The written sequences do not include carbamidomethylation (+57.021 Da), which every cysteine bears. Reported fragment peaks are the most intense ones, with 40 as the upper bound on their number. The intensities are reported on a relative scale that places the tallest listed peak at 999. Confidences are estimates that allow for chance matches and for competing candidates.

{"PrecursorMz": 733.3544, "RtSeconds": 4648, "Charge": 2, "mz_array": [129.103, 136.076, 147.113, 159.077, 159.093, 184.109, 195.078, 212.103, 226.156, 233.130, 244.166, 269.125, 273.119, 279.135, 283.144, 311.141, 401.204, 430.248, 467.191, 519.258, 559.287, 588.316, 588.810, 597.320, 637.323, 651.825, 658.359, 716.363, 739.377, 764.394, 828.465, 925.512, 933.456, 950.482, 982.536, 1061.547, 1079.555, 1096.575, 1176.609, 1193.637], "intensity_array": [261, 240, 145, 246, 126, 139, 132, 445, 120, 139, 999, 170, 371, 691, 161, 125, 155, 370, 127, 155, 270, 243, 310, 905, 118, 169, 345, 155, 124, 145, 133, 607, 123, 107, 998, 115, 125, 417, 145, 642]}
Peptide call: YPNFGEAASKPDGL (possible, 60%)
Observed mass: 1464.694 Da
Peak annotations: 136.076 = Imm-Y | 651.825 = y13^2+ | 401.204 = y4 | 233.130 = a2

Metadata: Source species: Danio rerio. Zebrafish carrying CRISPR knockout alleles of naa80, the actin N-terminal acetyltransferase, were used to test whether Naa80 acetylates actins in vivo. Skeletal muscle, heart and gut from wild-type, heterozygous and homozygous (two allele) adult fish were analysed by shotgun proteomics to read actin N-terminal acetylation status. The digesting enzyme was trypsin. MS instrument: Orbitrap Exploris 480 | fragmentation: HCD.